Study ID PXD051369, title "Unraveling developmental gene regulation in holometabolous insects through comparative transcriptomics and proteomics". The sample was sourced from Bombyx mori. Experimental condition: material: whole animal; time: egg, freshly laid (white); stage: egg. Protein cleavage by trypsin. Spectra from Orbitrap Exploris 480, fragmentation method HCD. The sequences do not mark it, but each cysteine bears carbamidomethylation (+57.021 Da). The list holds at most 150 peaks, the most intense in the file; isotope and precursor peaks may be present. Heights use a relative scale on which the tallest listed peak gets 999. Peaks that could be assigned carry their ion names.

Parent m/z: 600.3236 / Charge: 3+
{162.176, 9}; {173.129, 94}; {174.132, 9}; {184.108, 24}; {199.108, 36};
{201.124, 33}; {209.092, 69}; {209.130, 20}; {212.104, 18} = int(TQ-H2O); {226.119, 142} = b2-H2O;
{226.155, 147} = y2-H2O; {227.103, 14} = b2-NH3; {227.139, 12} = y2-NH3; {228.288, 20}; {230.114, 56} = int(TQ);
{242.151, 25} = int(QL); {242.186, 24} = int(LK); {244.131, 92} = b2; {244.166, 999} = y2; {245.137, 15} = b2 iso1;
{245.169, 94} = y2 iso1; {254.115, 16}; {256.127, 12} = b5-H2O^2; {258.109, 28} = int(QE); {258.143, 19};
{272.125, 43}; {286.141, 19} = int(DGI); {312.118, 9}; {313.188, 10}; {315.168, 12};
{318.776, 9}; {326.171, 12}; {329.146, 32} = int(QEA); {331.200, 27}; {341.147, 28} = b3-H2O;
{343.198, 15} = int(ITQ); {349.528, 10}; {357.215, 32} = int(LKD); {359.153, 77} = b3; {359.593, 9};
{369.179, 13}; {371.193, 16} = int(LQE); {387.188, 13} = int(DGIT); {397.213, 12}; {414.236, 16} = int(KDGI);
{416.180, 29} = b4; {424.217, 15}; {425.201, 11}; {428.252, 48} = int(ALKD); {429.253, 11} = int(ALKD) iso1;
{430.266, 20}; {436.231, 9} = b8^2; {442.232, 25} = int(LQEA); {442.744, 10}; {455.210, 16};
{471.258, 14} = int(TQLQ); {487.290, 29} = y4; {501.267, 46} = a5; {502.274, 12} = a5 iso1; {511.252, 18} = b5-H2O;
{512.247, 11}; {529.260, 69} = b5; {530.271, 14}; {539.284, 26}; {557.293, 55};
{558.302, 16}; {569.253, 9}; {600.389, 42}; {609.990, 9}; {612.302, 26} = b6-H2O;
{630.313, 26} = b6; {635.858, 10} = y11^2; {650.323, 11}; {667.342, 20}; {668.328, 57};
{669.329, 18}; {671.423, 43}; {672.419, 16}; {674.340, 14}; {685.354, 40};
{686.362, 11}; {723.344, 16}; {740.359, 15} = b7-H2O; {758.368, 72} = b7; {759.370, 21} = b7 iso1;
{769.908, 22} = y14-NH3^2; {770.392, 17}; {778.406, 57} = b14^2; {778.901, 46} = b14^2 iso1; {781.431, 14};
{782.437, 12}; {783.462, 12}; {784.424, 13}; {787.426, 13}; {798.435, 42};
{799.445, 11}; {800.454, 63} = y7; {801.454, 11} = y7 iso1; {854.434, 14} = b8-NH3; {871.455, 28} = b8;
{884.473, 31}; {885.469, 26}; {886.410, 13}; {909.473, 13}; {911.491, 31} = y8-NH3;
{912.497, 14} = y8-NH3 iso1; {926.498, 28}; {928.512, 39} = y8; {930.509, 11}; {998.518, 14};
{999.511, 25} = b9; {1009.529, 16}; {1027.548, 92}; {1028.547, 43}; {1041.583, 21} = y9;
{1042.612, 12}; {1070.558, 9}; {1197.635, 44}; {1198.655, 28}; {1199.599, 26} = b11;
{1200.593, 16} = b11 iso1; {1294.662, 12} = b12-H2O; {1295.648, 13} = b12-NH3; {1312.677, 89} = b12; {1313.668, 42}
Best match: DKDGITQLQEALKDPK
Conf.: high, 99%
Error: +1.0 ppm
Matched intensity: 65%
Observed mass: 1797.949 Da
Stretches of unproven order: D1-K2, E10-A11, K13-D14, P15-K16
Further peaks fit a co-eluting peptide: SINPLDEVPSK, charge 2, m/z 599.82; its peaks: 201.124 -> b2, 315.168 -> b3, 331.200 -> y3, 430.266 -> y4, 674.340 -> y6, 787.426 -> y7, 884.473 -> y8, 998.518 -> y9